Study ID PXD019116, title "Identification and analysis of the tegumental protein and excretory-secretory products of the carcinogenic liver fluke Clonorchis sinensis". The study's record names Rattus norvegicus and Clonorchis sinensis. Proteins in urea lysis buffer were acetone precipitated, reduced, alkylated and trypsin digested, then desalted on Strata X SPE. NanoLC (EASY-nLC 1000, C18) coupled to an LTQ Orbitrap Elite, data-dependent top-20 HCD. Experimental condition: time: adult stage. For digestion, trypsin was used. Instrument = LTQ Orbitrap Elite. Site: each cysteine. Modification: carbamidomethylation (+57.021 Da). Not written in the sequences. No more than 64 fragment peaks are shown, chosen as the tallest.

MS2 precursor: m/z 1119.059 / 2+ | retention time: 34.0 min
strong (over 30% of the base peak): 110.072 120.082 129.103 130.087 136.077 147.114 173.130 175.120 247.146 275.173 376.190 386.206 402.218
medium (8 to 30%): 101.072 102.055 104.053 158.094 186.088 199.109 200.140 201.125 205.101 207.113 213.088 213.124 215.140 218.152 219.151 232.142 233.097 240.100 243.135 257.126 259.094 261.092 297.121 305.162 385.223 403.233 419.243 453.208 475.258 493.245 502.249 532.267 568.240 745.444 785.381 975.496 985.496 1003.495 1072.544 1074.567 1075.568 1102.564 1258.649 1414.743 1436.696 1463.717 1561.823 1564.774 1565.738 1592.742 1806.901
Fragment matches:
173.130,a2
129.103,y1-H2O
275.173,y3
147.114,y1
386.206,y4-NH3
120.082,Imm-F
130.087,y1-NH3
218.152,y2
403.233,y4
101.072,Imm-Q
1003.495,b9
102.055,Imm-E
385.223,y4-H2O
201.125,b2
1075.568,a10+i
1074.567,a10
104.053,Imm-M
257.126,QGA internal
785.381,b7
1102.564,b10
1592.742,b14
200.140,y2-H2O
975.496,a9
Peptide call: SIPTDRDAFVTMEELEQGAK - secure
PTMs: none
Chemical formula: C95H153N25O35S
Backbone bonds with an ion: 9 of 19
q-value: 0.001
Termini: one end was not made by the enzyme
Order not shown by the fragments: S1-I2, P3-D7, A8-F9, T11-E14, L15-E16